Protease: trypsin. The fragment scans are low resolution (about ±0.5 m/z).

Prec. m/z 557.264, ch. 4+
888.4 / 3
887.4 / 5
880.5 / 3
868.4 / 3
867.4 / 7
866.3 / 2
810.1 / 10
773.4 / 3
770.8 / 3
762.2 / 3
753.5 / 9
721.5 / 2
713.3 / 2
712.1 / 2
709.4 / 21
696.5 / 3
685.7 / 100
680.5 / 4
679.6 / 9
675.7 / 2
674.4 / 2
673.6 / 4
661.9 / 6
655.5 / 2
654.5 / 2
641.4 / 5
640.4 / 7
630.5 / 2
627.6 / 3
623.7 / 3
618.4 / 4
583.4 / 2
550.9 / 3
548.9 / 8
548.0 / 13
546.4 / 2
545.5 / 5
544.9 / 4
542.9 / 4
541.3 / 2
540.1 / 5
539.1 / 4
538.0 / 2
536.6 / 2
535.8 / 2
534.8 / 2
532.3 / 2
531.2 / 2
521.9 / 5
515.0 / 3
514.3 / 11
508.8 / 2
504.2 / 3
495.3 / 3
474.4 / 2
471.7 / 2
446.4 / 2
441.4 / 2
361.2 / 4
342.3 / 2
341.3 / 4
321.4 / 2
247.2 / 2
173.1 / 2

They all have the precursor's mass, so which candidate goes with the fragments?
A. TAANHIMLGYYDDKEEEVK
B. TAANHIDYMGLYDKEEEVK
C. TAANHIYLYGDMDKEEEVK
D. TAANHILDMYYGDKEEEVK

D fits best. The matched b and y ions number 14 for A, 15 for B, 13 for C and 18 for D.

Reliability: near certain, 99%
Peak labels: 495.3 -> b5 | 504.2 -> y4 | 630.5 -> y10^2+ | 685.7 -> y17^3+ | 709.4 -> y18^3+ | 753.5 -> y12^2+ | 810.1 -> y13^2+